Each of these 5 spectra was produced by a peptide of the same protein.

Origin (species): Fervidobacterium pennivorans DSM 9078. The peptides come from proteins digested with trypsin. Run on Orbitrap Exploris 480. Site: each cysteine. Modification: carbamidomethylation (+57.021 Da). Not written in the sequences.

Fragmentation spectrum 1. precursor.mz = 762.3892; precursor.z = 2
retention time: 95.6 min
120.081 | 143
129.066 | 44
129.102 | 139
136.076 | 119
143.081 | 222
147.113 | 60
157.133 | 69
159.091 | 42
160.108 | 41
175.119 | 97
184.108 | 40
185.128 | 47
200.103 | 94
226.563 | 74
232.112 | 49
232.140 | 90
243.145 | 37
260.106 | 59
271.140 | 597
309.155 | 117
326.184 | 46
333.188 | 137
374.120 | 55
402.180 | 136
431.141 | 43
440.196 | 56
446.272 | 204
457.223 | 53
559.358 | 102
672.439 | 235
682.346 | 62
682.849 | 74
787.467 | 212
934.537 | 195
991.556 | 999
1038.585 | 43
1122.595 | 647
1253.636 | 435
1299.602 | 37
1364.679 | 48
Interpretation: AAQMMGFDLILTGR
How sure: 0.99
Ions assigned: 175.119 (y1), 232.140 (y2), 333.188 (y3), 446.272 (y4), 559.358 (y5), 672.439 (y6), 787.467 (y7), 934.537 (y8), 991.556 (y9), 1122.595 (y10), 1253.636 (y11), 143.081 (b2), 271.140 (b3), 402.180 (b4), 1364.679 (y12-NH3), 682.346 (y12-H2O++), 243.145 (a3), 200.103 (internal-AQ), 232.112 (internal-QM-CO), 260.106 (internal-QM), 120.081 (F immonium), 682.849 (y12-H2O++ isotope)

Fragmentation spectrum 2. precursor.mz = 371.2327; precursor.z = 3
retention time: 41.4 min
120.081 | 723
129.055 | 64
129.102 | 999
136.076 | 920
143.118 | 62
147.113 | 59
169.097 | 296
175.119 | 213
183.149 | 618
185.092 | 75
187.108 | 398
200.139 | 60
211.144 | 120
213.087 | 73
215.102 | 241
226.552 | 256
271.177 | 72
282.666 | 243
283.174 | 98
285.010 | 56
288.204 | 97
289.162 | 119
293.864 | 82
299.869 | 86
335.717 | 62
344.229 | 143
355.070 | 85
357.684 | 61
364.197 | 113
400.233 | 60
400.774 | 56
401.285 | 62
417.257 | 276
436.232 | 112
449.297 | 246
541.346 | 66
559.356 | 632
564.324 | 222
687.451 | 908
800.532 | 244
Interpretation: VDPIKGTLIR
How sure: 0.99
Ions assigned: 175.119 (y1), 288.204 (y2), 401.285 (y3), 559.356 (y5), 687.451 (y6), 344.229 (y6++), 800.532 (y7), 400.774 (y7++), 449.297 (y8++), 299.869 (y8+++), 215.102 (b2), 271.177 (y2-NH3), 541.346 (y5-H2O), 335.717 (y6-NH3++), 187.108 (a2)

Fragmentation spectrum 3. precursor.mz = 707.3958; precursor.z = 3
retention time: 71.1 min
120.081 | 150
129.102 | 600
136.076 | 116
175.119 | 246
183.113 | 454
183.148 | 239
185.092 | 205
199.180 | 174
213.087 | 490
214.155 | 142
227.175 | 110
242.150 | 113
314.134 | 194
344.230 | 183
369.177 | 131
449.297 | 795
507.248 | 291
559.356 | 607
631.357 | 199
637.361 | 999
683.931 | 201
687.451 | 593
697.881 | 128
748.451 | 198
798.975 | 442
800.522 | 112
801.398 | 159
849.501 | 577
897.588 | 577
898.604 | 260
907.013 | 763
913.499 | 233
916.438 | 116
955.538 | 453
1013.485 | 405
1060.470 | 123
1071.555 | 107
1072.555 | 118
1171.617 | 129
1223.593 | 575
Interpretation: (-17.03)-QVPDTTEVRVDPIKGTLIR
How sure: 0.99
Ions assigned: 175.119 (y1), 559.356 (y5), 687.451 (y6), 344.230 (y6++), 897.588 (y8), 449.297 (y8++), 683.931 (y12++), 748.451 (y13++), 798.975 (y14++), 849.501 (y15++), 907.013 (y16++), 955.538 (y17++), 637.361 (y17+++), 1223.593 (b11), 183.113 (a2), 185.092 (internal-PD-CO), 199.180 (internal-LI-CO), 213.087 (internal-PD), 227.175 (internal-LI), 314.134 (internal-PDT)

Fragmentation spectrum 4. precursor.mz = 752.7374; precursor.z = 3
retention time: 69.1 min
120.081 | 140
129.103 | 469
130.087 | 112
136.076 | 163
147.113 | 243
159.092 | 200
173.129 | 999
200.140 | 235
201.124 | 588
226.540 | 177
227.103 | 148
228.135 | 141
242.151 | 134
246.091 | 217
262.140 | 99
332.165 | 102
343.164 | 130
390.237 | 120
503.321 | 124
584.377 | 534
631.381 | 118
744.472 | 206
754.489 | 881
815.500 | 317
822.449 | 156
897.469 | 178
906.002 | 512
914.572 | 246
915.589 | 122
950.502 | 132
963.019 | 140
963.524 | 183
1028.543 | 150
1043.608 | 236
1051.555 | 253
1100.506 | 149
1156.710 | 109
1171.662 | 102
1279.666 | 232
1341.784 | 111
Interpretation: SIMNPEDKNALEVALQLKDK
How sure: 0.99
Ions assigned: 147.113 (y1), 262.140 (y2), 390.237 (y3), 503.321 (y4), 631.381 (y5), 744.472 (y6), 815.500 (y7), 914.572 (y8), 1043.608 (y9), 1156.710 (y10), 1341.784 (y12), 906.002 (y16++), 963.019 (y17++), 1028.543 (y18++), 201.124 (b2), 332.165 (b3), 1100.506 (b10), 129.103 (y1-H2O), 130.087 (y1-NH3), 173.129 (a2), 227.103 (internal-PE), 242.151 (internal-LQ), 246.091 (internal-MN), 963.524 (y17++ isotope)

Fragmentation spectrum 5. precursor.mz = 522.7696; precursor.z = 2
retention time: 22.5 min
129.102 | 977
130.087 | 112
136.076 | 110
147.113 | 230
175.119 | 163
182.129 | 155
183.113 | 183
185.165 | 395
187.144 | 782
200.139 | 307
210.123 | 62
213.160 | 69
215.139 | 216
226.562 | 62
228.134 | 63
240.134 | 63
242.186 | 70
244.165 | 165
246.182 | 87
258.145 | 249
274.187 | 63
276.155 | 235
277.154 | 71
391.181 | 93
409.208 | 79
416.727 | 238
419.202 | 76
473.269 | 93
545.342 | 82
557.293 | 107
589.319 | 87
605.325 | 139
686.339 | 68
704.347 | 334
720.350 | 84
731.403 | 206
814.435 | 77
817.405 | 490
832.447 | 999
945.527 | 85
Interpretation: QVPDTTEVR
How sure: 0.99
Ions assigned: 175.119 (y1), 274.187 (y2), 605.325 (y5), 720.350 (y6), 817.405 (y7), 409.208 (y7++), 228.134 (b2), 210.123 (b2-H2O), 200.139 (a2)
Probably co-isolated: VLKDVVDEK, charge 2, m/z 522.80; its peaks: 147.113 (y1), 213.160 (b2), 276.155 (y2), 391.181 (y3), 589.319 (y5), 704.347 (y6), 832.447 (y7), 945.527 (y8)

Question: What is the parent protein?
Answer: Electron transfer flavoprotein, beta subunit (Ferpe_1161, H9UCL7).

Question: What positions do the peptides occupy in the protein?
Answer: QVPDTTEVR (11-19), QVPDTTEVRVDPIKGTLIR (11-29), VDPIKGTLIR (20-29), SIMNPEDKNALEVALQLKDK (34-53), AAQMMGFDLILTGR (106-119).

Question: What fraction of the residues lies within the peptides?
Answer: That is 53 of 264 residues, so 20%.